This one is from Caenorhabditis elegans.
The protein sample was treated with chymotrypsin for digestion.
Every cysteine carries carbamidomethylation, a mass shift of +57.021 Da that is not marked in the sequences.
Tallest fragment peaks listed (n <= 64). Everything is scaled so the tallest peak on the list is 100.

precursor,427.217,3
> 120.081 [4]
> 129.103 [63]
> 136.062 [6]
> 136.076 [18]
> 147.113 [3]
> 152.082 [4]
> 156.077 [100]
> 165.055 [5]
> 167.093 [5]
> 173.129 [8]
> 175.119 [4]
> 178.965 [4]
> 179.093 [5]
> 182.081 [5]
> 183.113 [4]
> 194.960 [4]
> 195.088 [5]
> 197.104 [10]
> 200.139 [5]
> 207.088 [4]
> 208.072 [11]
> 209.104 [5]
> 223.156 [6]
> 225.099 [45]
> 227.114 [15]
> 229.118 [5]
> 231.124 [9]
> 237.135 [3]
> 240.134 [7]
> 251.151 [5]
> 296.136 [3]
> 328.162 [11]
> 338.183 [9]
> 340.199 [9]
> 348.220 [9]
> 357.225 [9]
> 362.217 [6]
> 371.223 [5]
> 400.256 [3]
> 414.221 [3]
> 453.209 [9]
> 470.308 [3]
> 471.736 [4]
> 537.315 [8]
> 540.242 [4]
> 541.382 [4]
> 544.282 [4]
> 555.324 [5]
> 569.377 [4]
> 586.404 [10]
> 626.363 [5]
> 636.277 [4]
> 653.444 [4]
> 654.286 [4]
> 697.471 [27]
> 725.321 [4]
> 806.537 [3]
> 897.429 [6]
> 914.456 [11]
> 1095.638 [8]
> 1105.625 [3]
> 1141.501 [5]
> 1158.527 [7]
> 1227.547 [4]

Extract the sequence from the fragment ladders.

The precursor at m/z 427.217 with charge 3+ has a neutral mass of 1278.629 Da.

y series | from C-terminus | start H2O + H+ (19.018):
y1 156.077: +137.059 = H
y2 227.114: +71.037 = A
y3 328.162: +101.048 = T
y5 555.324: +227.162 = possibly K + V (order not shown)
y6 626.363: +71.039 = A
Remaining mass between the last y ion and MH+: 653.27 = residues left unassigned

The b series is read from the N-terminus and starts from a proton (1.007):
b2 225.099: +224.092 = possibly H + S (order not shown)
b3 338.183: +113.084 = L/I
b4 453.209: +115.026 = D
b5 540.242: +87.033 = S
b6 654.286: +114.044 = N
b7 725.321: +71.035 = A

Combined: [224.092 Da]LDSNA[227.162 Da]TAH. These steps give only the mass of each gap. L = Leu or Ile.

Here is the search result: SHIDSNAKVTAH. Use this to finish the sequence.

224.092: SH, 224.091 by calculation
227.162: KV, 227.163 by calculation
Peptide mass: 1278.632 Da (calculated).

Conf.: 0.99
Explained peaks:
y(1)	156.077
y(2)	227.114
y(3)	328.162
y(5)	555.324
y(6)	626.363
y(8)(2+)	414.221
y(9)(2+)	471.736
b(2)	225.099
b(3)	338.183
b(4)	453.209
b(5)	540.242
b(6)	654.286
b(7)	725.321
y(2)-H2O	209.104
y(5)-H2O	537.315
b(2)-H2O	207.088
b(6)-H2O	636.277
a(2)	197.104
int AK	200.139
int HI-CO	223.156
int ID	229.118
int HI	251.151
int AKVT	400.256